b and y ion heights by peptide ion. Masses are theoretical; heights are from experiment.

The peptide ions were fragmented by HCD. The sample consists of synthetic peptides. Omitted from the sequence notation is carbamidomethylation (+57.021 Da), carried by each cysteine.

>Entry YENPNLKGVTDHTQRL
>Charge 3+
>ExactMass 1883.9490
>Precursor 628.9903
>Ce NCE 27
       m/z    int (%)        Ion
--------------------------------
   132.102          3         y1
   288.203          2         y2
   293.113         63         b2
   327.688         10       y5++
   385.201          2       y6++
   407.156         23         b3
   416.262          5         y3
   435.725          8       y7++
   485.259          5       y8++
   513.770         10       y9++
   517.309         14         y4
   577.817         14      y10++
   634.359         10      y11++
   654.368         16         y5
   684.831          2      b12++
   691.381         17      y12++
   735.355          2      b13++
   739.907        100      y13++
   769.395          6         y6
   796.929         74      y14++
   861.450         19      y15++
   870.443          9         y7
   916.452          4         b8
   969.511          2         y8
  1026.533         16         y9
  1154.628          4        y10
  1231.595          2        b11
END

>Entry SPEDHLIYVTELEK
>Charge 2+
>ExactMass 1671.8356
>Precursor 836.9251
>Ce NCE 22
       m/z    int (%)        Ion
--------------------------------
   147.113         29         y1
   185.092         10         b2
   276.155         22         y2
   314.135         14         b3
   389.239         29         y3
   429.162         38         b4
   518.282         11         y4
   566.221         49         b5
   619.330         39         y5
   622.848         49      y10++
   642.809         16      b11++
   679.305         88         b6
   680.361         40      y11++
   699.351         18      b12++
   718.398         28         y6
   744.883         62      y12++
   763.872         19      b13++
   792.389         93         b7
   793.409         47      y13++
   881.461        100         y7
   955.452         26         b8
   994.546         84         y8
  1054.520         44         b9
  1107.630         58         y9
  1155.568          7        b10
  1244.688         37        y10
  1284.611         25        b11
  1359.715         16        y11
  1397.695         20        b12
  1488.758         14        y12
  1526.737         34        b13
END

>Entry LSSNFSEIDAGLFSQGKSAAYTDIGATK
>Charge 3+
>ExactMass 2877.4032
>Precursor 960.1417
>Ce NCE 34
       m/z    int (%)        Ion
--------------------------------
   147.113         31         y1
   201.123         56         b2
   248.160         51         y2
   319.198         26         y3
   376.219        100         y4
   402.198         11         b4
   489.303         98         y5
   549.267         22         b5
   549.277         22      y11++
   604.330         29         y6
   613.325          6      y12++
   636.299          8         b6
   705.378         45         y7
   705.865          7      y14++
   749.381         25      y15++
   822.915         23      y16++
   868.441         46         y8
   879.457         10      y17++
   907.968         19      y18++
   939.478         37         y9
   943.486         40      y19++
  1001.000         25      y20++
  1010.515         28        y10
  1057.542         25      y21++
  1097.547         64        y11
  1122.063         16      y22++
  1165.579         24      y23++
  1225.642         14        y12
  1282.664         41        y13
  1410.722         13        y14
  1497.754         39        y15
  1644.823         17        y16
END

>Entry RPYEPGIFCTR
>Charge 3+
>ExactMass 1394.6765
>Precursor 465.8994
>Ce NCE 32
       m/z    int (%)        Ion
--------------------------------
   175.119         19         y1
   218.602          1       y3++
   254.161          6         b2
   273.637          2       b4++
   276.167         10         y2
   292.136         12       y4++
   350.674          2       b6++
   417.224         17         b3
   425.716          9       y7++
   436.197         40         y3
   546.267         45         b4
   583.266        100         y4
   696.350         14         y5
   700.341         85         b6
   753.371         23         y6
   813.425         12         b7
   850.424         10         y7
END

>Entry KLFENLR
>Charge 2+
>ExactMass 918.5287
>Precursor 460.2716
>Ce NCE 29
       m/z    int (%)        Ion
--------------------------------
   175.119          6         y1
   242.186          5         b2
   288.203          2         y2
   339.682          1       y5++
   389.255          1         b3
   396.224          1       y6++
   402.246          9         y3
   518.297          1         b4
   531.289         14         y4
   632.340          1         b5
   678.357        100         y5
   745.424          1         b6
   791.441         71         y6
END

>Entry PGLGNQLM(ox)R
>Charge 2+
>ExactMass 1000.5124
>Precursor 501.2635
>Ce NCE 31
       m/z    int (%)        Ion
--------------------------------
   155.081        100         b2
   175.119         29         y1
   268.166         30         b3
   322.154         11         y2
   325.187         11         b4
   367.684          3       y6++
   424.226         11       y7++
   435.238         17         y3
   439.230          8         b5
   452.737          4       y8++
   563.297         16         y4
   567.289          7         b6
   677.340         22         y5
   734.361         70         y6
   847.445         26         y7
   904.467         69         y8
END

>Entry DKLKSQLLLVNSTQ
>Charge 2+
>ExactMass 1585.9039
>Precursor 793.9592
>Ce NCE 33
       m/z    int (%)        Ion
--------------------------------
   147.076        100         y1
   244.129         20         b2
   248.124         71         y2
   335.156         13         y3
   357.213         19         b3
   407.245          4       b7++
   449.199         12         y4
   463.787         14       b8++
   485.308         13         b4
   520.329         15       b9++
   548.267          7         y5
   569.863          6      b10++
   572.340          5         b5
   626.885          3      b11++
   661.352          5         y6
   670.401          4      b12++
   672.398          3      y12++
   700.399          8         b6
   720.925          2      b13++
   774.436          2         y7
   813.483         19         b7
   926.567         34         b8
  1039.651         29         b9
  1138.719         20        b10
  1230.705          2        y11
  1252.762          7        b11
  1339.794          3        b12
  1343.789          1        y12
END

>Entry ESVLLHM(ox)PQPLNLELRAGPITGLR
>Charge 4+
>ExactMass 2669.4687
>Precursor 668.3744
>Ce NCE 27
       m/z    int (%)        Ion
--------------------------------
   175.119          2         y1
   217.082         37         b2
   316.150         16         b3
   413.710          2       b7++
   429.234          4         b4
   526.266         10       b9++
   527.330          3      y10++
   540.658         15     y15+++
   542.318          1         b5
   574.792          3      b10++
   591.851          6      y11++
   615.695          2     y17+++
   631.334          2      b11++
   648.393          7      y12++
   664.707          1     y18+++
   679.377          1         b6
   704.714          2     b19+++
   705.415         30      y13++
   710.393         10     y19+++
   742.409          2     b20+++
   748.088         11     y20+++
   761.957          5      y14++
   785.782         24     y21+++
   810.483        100      y15++
   818.805         37     y22+++
   826.413          7         b7
   923.039         20      y17++
   996.557          4      y18++
  1051.524          6         b9
END

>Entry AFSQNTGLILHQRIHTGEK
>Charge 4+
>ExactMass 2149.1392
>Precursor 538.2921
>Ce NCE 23
       m/z    int (%)        Ion
--------------------------------
   147.113          1         y1
   219.113         19         b2
   306.145          2         b3
   369.200          1      y9+++
   406.895          1     y10+++
   444.590          1     y11+++
   484.767          1       y8++
   501.291          2     y13+++
   534.974          5     y14+++
   553.297          5       y9++
   572.981          9     b15+++
   572.988          9     y15+++
   609.839          4      y10++
   615.674          8     y16+++
   644.685        100     y17+++
   649.294          4         b6
   666.381          7      y11++
   693.708          4     y18+++
   751.434         11      y13++
   801.957          6      y14++
   858.968         23      b15++
   858.979         23      y15++
END

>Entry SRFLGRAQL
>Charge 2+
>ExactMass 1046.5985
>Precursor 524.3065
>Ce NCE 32
       m/z    int (%)        Ion
--------------------------------
   132.102         10         y1
   244.140         27         b2
   260.160          5         y2
   331.198          2         y3
   359.211         32       b6++
   391.209          6         b3
   394.730         15       b7++
   402.740          2       y7++
   458.759         30       b8++
   480.791          7       y8++
   504.293         17         b4
   544.320         50         y5
   561.314          8         b5
   657.404         40         y6
   717.415          2         b6
   788.453          7         b7
   804.473        100         y7
END

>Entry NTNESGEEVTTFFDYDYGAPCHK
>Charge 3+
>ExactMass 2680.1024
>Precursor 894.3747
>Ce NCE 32
       m/z    int (%)        Ion
--------------------------------
   147.113         10         y1
   216.098         58         b2
   284.172         17         y2
   330.141          4         b3
   444.202         10         y3
   459.183          7         b4
   474.206          3       y8++
   541.255        100         y4
   546.215          4         b5
   555.737          5       y9++
   612.292         15         y5
   669.314         40         y6
   760.319          4      y12++
   832.377         39         y7
   947.404         25         y8
   975.422          3      y16++
  1110.467         25         y9
  1225.494         26        y10
  1372.563         25        y11
  1519.631         12        y12
  1620.679          9        y13
  1721.726          9        y14
END

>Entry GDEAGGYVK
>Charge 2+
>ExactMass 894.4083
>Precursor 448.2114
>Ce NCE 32
       m/z    int (%)        Ion
--------------------------------
   147.113         61         y1
   173.056         74         b2
   246.181         49         y2
   262.147          5       y5++
   297.666          2       y6++
   302.098         26         b3
   373.135          4         b4
   409.245         20         y3
   466.266         16         y4
   523.287        100         y5
   594.325         72         y6
   723.367         21         y7
END

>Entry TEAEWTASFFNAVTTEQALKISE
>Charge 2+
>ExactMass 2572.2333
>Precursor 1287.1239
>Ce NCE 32
       m/z    int (%)        Ion
--------------------------------
   231.098         75         b2
   235.092          9         y2
   302.135         56         b3
   431.177         75         b4
   476.271        100         y4
   589.356         30         y5
   617.257         31         b5
   660.393         13         y6
   718.304         13         b6
   788.451         29         y7
   876.373         14         b8
   917.494         12         y8
  1018.542         13         y9
  1119.589         40        y10
  1218.658         16        y11
  1289.695         12        y12
  1550.806         11        y14
END